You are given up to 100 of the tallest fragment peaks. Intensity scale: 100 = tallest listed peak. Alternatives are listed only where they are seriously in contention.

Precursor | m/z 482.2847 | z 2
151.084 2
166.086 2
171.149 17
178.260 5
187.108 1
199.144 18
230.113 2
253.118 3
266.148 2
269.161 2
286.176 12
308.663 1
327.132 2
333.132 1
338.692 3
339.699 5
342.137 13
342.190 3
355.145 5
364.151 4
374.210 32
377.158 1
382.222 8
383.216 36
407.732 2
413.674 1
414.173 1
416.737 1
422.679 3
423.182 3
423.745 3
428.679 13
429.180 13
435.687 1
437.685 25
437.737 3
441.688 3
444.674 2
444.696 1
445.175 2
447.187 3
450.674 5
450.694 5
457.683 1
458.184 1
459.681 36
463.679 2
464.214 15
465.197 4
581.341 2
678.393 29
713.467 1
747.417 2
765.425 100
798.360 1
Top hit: VVSPVNVHI [75%]; alternatively VVSPKSPHL [25%]
More than one sequence is compatible with the scan.
Annotated peaks for the first candidate:
171.149	a2
187.108	internal VS
199.144	b2
269.161	y2
286.176	b3
339.699	y6²⁺
374.210	y7-H2O²⁺
383.216	y7²⁺
407.732	b8-H2O²⁺
416.737	b8²⁺
423.745	y8-H2O²⁺
581.341	y5
678.393	y6
747.417	y7-H2O
765.425	y7

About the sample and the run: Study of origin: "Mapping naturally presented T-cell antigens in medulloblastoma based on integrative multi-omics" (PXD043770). The sample originates from Homo sapiens. Recorded for this sample: material: brain tumor tissue; clinical group: medulloblastoma; extract: HLA class I immunoprecipitation (W6/32). Was there a digestion step? No, the peptides were measured without protease treatment. These are CID spectra acquired on Orbitrap Fusion Lumos.